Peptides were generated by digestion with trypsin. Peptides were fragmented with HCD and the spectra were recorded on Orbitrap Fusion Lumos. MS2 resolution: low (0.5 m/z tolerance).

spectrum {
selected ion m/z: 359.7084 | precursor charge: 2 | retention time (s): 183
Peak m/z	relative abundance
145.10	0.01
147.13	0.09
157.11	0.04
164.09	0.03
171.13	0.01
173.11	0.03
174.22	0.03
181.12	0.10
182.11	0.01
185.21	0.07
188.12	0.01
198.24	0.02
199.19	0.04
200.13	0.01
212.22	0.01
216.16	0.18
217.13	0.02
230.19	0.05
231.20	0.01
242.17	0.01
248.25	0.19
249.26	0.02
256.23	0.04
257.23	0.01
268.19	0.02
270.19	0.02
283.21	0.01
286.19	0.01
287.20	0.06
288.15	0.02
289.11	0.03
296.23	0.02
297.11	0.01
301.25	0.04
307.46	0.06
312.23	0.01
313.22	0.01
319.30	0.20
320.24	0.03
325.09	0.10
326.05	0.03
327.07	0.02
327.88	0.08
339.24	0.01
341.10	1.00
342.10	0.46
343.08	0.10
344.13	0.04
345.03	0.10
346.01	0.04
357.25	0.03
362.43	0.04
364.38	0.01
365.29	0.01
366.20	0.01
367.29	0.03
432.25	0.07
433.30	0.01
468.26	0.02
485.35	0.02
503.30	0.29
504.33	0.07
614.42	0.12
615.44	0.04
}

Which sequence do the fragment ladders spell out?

Precursor: m/z 359.7084; charge: 2+; neutral mass: 717.402 Da.

In the y series, reading runs from the C-terminus and begins at water plus a proton (19.018):
y1 147.13: +128.11 = K/Q
y2 248.25: +101.12 = T
y3 319.30: +71.05 = A
y4 432.25: +112.95 = L/I
y5 503.30: +71.05 = A
The gap from the last y ion to the whole peptide (MH+) is 215.11, which corresponds to a gap, perhaps K/Q + S, or N + T

b series (read from the N-terminus; start 1.007, a proton):
b2 216.16: +215.15 = a gap, perhaps K/Q + S, or N + T
b3 287.20: +71.04 = A

That gives [gap 215.15]ALAT(K/Q); these steps do not settle the rest. Read L as L or I.

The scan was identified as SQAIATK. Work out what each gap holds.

215.15 = SQ (calculated 215.091)
Calculated mass 717.402 Da; observed 717.402 Da.

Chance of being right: 0.98
Annotation:
mz,ion
147.13,y1+
199.19,b2-NH3+
216.16,b2+
230.19,y2-H2O+
248.25,y2+
270.19,b3-NH3+
287.20,b3+
301.25,y3-H2O+
319.30,y3+
432.25,y4+
433.30,y4+ isotope
485.35,y5-H2O+
503.30,y5+
504.33,y5+ isotope
614.42,y6-NH3+
615.44,y6-NH3+ isotope